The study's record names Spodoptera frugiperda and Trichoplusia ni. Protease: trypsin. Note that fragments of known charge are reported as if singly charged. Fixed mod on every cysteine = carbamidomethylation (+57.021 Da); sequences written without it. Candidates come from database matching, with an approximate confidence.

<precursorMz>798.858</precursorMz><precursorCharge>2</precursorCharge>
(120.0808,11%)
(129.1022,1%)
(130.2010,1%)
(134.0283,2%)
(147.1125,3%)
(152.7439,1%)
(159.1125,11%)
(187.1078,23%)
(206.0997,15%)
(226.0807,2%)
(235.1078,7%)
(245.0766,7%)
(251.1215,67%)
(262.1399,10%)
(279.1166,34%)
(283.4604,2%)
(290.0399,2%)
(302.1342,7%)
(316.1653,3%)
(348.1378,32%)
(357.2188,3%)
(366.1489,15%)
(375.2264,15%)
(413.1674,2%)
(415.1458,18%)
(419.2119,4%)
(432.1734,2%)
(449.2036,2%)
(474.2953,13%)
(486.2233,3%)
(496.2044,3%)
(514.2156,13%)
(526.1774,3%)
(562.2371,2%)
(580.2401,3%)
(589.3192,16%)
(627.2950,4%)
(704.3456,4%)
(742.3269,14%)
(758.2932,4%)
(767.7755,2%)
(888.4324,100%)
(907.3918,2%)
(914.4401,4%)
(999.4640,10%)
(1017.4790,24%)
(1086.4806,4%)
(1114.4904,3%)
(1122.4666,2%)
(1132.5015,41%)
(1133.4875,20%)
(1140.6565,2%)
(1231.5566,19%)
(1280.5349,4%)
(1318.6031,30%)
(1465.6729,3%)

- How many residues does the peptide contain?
  The peptide has 14 residues.

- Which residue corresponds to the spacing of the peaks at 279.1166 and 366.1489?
  The match is serine (S): gap 87.0323, residue mass 87.0320.

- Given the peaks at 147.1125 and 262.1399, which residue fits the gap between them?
  Between the peaks lies a gap of 115.0274, matching aspartate (D), for which the residue mass is 115.0269.

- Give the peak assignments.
  120.0808 = immonium F; 129.1022 = y1-H2O; 147.1125 = y1; 159.1125 = int(SV-CO); 187.1078 = int(SV); 235.1078 = int(FS); 245.0766 = int(DE); 251.1215 = a2; 262.1399 = y2; 279.1166 = b2; 302.1342 = int(SVD); 348.1378 = b3-H2O; 357.2188 = y3-H2O; 366.1489 = b3; 375.2264 = y3; 415.1458 = int(PSDD); 449.2036 = int(FSVD); 474.2953 = y4; 514.2156 = int(PSDDV); 562.2371 = b5-H2O; 580.2401 = b5; 589.3192 = y5; 627.2950 = int(PSDDVL); 704.3456 = y6; 888.4324 = y8; 999.4640 = y9-H2O; 1017.4790 = y9; 1114.4904 = y10-H2O; 1132.5015 = y10; 1318.6031 = y12; 1465.6729 = y13

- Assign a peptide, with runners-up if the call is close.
  MFSVDEPSDDVLDK
Confidence: 99%

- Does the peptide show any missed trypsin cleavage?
  No missed cleavages.

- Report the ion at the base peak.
  m/z 888.4324: y8, the last 8 residues (PSDDVLDK), charge 1+.